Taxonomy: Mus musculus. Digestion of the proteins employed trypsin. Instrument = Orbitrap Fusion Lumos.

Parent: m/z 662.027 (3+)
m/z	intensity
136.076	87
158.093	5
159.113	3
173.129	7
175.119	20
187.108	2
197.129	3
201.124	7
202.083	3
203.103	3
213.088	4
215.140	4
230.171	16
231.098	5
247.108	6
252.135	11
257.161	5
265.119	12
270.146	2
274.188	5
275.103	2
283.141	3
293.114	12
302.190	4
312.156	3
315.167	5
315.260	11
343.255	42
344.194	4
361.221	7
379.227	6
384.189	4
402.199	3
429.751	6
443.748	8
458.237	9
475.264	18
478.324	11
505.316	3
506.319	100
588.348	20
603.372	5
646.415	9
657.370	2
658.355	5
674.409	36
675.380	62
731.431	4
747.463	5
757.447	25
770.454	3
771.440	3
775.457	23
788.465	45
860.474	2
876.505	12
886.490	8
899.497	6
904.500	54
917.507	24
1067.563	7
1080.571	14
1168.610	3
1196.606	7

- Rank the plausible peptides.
  [+229.1629]-LYPATEYEISLNSVR
Confidence in the match: 99%

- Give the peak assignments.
  imm(Y) = 136.08 | y1-NH3+ = 158.09 | int SV-CO = 159.11 | int IS-CO = 173.13 | y1+ = 175.12 | int SV = 187.11 | int IS = 201.12 | int NS = 202.08 | int TE-CO = 203.10 | int TE-H2O = 213.09 | cleaved tag = 230.17 | int TE = 231.10 | int PAT-H2O = 252.14 | y2-NH3+ = 257.16 | int EY-CO = 265.12 | int PAT = 270.15 | y2+ = 274.19 | int EY-H2O = 275.10 | int EY = 293.11 | int SLN = 315.17 | a1+ = 315.26 | b1+ = 343.26 | y3-NH3+ = 344.19 | y3+ = 361.22 | int SLNS = 402.20 | y4-NH3+ = 458.24 | y4+ = 475.26 | a2+ = 478.32 | b2+ = 506.32 | y5+ = 588.35 | b3+ = 603.37 | a4+ = 646.42 | y6-H2O+ = 657.37 | y6-NH3+ = 658.36 | b4+ = 674.41 | y6+ = 675.38 | a5+ = 747.46 | b5-H2O+ = 757.45 | y7-H2O+ = 770.45 | y7-NH3+ = 771.44 | b5+ = 775.46 | y7+ = 788.47 | a6+ = 876.51 | b6-H2O+ = 886.49 | y8-H2O+ = 899.50 | b6+ = 904.50 | y8+ = 917.51 | b7+ = 1067.56 | y9+ = 1080.57 | a8+ = 1168.61 | b8+ = 1196.61

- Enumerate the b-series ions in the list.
  b1, b2, b3, b4, b5, b6, b7 and b8.

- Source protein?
  Tenascin-R (Tnr, Q8BYI9), residues 923 to 937.